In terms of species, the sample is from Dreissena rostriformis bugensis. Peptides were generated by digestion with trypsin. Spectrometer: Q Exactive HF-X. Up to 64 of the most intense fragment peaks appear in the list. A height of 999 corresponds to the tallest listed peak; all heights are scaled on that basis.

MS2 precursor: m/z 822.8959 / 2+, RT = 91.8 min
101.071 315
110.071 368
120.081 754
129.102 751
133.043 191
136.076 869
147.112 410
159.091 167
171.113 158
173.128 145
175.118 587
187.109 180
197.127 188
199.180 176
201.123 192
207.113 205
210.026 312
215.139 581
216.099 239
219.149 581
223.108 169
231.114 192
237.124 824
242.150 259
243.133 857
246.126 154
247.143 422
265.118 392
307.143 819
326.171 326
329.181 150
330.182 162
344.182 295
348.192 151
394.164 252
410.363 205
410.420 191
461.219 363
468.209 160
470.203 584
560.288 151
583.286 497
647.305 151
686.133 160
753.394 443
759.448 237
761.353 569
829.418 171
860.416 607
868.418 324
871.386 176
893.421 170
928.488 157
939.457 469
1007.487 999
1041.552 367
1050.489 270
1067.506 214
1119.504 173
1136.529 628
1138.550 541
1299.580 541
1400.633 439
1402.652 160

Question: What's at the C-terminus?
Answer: Lysine (K)

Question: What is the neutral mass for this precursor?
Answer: It comes to 1643.777 Da, via (m/z − 1.00728) × 2.

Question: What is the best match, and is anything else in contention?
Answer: LETYAQADGILYC[Carbamidomethyl]K [near certain, 99%]

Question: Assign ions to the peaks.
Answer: 147.112 = y1, 307.143 = y2, 470.203 = y3, 583.286 = y4, 753.394 = y6, 868.418 = y7, 939.457 = y8, 1067.506 = y9, 1138.550 = y10, 1402.652 = y12, 243.133 = b2, 344.182 = b3, 129.102 = y1-H2O, 1050.489 = y9-NH3, 326.171 = b3-H2O, 215.139 = a2, 101.071 = imm Q, 133.043 = imm C(cam), 136.076 = imm Y

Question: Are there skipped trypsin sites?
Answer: No missed cleavages.

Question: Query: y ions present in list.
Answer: y1, y2, y3, y4, y6, y7, y8, y9, y10 and y12.